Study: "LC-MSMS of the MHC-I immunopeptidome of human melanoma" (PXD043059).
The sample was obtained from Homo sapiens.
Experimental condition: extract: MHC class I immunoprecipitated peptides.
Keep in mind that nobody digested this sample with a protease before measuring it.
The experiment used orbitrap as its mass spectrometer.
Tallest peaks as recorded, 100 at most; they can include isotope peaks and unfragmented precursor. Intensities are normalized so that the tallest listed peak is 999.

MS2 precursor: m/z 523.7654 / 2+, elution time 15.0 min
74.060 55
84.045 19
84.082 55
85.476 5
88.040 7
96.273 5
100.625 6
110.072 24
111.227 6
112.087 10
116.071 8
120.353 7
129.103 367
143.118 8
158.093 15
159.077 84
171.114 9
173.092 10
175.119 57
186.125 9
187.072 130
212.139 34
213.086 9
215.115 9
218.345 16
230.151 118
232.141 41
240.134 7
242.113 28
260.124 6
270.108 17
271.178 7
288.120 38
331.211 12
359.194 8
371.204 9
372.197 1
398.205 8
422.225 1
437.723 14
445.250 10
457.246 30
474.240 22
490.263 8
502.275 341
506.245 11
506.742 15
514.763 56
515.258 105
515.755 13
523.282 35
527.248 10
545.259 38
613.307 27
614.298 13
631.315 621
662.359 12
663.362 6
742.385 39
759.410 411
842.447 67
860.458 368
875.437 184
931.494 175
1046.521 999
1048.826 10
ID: DATKEGNVGR (prob. 99%)
Modifications: none; Formula: C41H71N15O17; Calculated mass: 1045.5152 Da; Precursor error: +1.0 ppm; Matched intensity: 83%; Source protein: Histone-lysine N-methyltransferase SETDB2 (SETDB2, Q96T68); Residues: 639-648; Taxon: Homo sapiens; Stretches of unproven order: none
Marked peaks: y1 at 175.119, y2 at 232.141, y3 at 331.211, y4 at 445.250, y5 at 502.275, y6 at 631.315, y7 at 759.410, y8 at 860.458, y9 at 931.494, b2 at 187.072, b3 at 288.120, b5 at 545.259, y1-NH3 at 158.093, y2-NH3 at 215.115, y6-H2O at 613.307, y6-NH3 at 614.298, y7-NH3 at 742.385, y7-H2O++ at 371.204, y8-H2O at 842.447, y8-NH3++ at 422.225, y9-H2O++ at 457.246, b3-H2O at 270.108, b4-H2O at 398.205, b5-H2O at 527.248, a1 at 88.040, a2 at 159.077, a3 at 260.124, parent-H2O++ at 514.763, parent-NH3++ at 515.258, parent at 1046.521, AT internal at 173.092, TK-H2O internal at 212.139, TK internal at 230.151, TKE internal at 359.194, imm T at 74.060, imm E-H2O at 84.045, imm K-NH3 at 84.082, imm R-NH3 at 112.087, parent-NH3++ iso1 at 515.755